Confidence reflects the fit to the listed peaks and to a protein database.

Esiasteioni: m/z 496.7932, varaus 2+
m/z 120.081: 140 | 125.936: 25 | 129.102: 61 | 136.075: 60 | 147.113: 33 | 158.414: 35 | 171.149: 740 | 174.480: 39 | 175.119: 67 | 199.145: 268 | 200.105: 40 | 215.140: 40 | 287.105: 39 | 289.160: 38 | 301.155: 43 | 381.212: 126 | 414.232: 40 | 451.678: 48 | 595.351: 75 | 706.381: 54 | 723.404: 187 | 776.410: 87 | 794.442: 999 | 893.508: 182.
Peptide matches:
#1 VVAQTLYAK (0.99)
Modified residues: none | Calculated monoisotopic mass: 991.5702 Da | Mass error: +1.6 ppm | Cleavages seen: 6 of 8 | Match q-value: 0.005 | Stretches of unproven order: T5-L6, Y7-A8
Matched peaks:
- 147.113: y1
- 381.212: y3
- 595.351: y5
- 723.404: y6
- 794.442: y7
- 893.508: y8
- 199.145: b2
- 129.102: y1-18
- 706.381: y6-17
- 171.149: a2
- 200.105: int(AQ)
- 215.140: int(TL)
- 136.075: imm. Y

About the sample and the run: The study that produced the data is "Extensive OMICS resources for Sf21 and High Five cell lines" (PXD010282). Species listed for the study: Spodoptera frugiperda and Trichoplusia ni. The sample: strain: High Five; material: cells; extract: tryptic peptides, high pH reversed-phase prefractionated; method: MaxQuant Andromeda peak list, HCD FTMS. Digest: trypsin. The peak lists were processed by MaxQuant, which moves fragments of known charge to their 1+ m/z.